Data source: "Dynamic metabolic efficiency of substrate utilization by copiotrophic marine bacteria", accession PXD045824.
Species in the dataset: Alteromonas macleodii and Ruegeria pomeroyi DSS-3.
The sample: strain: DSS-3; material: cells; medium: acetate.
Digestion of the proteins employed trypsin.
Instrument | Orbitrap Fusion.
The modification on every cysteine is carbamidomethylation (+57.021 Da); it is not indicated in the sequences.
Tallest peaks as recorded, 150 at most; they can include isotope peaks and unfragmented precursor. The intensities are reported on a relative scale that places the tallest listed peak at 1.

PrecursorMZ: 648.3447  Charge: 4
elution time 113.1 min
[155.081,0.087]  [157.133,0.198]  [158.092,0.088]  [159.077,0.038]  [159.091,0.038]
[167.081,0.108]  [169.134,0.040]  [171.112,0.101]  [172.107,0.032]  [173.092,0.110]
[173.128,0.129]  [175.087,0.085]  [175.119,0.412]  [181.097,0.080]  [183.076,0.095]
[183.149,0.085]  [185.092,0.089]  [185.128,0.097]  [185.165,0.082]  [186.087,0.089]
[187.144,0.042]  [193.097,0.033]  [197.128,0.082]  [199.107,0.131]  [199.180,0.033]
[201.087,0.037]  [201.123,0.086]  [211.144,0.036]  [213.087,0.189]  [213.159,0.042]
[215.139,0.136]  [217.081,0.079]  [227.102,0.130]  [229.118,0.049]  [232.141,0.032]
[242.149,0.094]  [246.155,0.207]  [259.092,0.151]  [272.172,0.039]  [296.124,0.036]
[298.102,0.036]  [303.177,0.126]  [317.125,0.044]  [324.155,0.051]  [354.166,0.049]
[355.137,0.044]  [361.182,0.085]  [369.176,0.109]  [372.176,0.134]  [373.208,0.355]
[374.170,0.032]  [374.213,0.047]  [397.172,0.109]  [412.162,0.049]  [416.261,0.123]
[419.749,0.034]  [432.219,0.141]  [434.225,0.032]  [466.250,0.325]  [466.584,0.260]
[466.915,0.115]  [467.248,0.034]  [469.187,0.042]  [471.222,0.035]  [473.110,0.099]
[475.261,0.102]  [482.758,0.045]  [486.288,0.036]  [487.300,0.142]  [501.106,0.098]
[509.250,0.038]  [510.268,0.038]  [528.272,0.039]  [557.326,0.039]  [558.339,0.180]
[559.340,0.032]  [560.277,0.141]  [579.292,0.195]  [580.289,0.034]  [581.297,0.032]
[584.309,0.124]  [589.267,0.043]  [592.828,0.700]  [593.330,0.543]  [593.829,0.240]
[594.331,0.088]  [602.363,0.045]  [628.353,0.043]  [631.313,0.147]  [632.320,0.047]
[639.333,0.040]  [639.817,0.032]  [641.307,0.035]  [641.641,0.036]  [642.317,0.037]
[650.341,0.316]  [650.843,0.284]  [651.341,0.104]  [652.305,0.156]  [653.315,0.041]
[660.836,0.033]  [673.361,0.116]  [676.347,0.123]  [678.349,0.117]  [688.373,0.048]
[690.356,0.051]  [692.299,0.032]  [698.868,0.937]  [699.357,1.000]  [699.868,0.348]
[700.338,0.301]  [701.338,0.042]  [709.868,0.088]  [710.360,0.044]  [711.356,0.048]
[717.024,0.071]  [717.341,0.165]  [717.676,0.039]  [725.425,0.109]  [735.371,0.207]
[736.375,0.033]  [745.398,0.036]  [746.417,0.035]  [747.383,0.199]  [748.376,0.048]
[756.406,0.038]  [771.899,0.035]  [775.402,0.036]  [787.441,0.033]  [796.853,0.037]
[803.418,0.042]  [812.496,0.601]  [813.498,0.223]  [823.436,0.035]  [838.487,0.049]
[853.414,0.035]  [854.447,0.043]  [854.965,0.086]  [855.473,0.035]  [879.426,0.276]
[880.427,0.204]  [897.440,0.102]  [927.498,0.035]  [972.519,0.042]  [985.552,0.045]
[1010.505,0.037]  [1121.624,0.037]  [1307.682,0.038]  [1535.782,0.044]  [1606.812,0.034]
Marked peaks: 175.119 is y1 +R, 592.828 is y11(2+), 650.341 is y12(2+) +D, 698.868 is y13(2+) +P, 466.250 is y13(3+), 185.128 is b2 +AI, 158.092 is y1-NH3, 628.353 is y5-NH3, 838.487 is y7-NH3, 419.749 is y7-NH3(2+), 584.309 is y11-NH3(2+), 690.356 is y13-NH3(2+), 157.133 is a2, 324.155 is int PPE, 374.170 is int PEF, 471.222 is int PPEF, 466.584 is y13(3+) isotope, 466.915 is y13(3+) 2nd isotope, 467.248 is y13(3+) 3rd isotope, 593.330 is y11(2+) isotope, 593.829 is y11(2+) 2nd isotope, 594.331 is y11(2+) 3rd isotope, 650.843 is y12(2+) isotope, 651.341 is y12(2+) 2nd isotope
Possible identities:
- AIPPEFLDPTLPDGSANPLSQVRR (probable, 90%)
Mods: none
Calculated mass: 2589.3551 Da
Error: -2.1 ppm
Bonds covered: 5 of 23
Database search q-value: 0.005
Protein's organism: Ruegeria pomeroyi
Neutral mass: 2589.350 Da